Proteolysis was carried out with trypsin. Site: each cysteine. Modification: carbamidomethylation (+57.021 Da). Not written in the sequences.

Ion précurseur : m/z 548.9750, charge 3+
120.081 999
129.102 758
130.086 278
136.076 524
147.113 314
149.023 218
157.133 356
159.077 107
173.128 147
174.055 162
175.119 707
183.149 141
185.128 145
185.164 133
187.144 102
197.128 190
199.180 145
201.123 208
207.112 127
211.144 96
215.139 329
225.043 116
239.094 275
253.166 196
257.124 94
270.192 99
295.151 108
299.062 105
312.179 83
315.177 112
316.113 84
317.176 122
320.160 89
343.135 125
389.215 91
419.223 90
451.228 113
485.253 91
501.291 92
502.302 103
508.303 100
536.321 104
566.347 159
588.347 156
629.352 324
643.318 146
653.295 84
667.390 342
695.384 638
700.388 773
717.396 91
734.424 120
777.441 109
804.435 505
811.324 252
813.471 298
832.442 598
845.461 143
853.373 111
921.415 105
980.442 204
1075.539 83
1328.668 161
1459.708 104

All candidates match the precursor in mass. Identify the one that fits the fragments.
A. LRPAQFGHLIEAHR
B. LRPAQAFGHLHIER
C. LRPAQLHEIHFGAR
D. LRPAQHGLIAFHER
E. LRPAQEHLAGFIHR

E - LRPAQEHLAGFIHR. Tally of matched b and y ions: 4 for A, 5 for B, 4 for C, 3 for D and 9 for E.

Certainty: high
Annotation: immonium F at 120.08; y1 at 175.12; b2-NH3 at 253.17; b2 at 270.19; y2-NH3 at 295.15; y2 at 312.18; y5++ at 315.18; LAGF internal at 389.22; EHLA internal at 451.23; y5 at 629.35; a6 at 667.39; b6 at 695.38; y6 at 700.39; y7 at 813.47; b7 at 832.44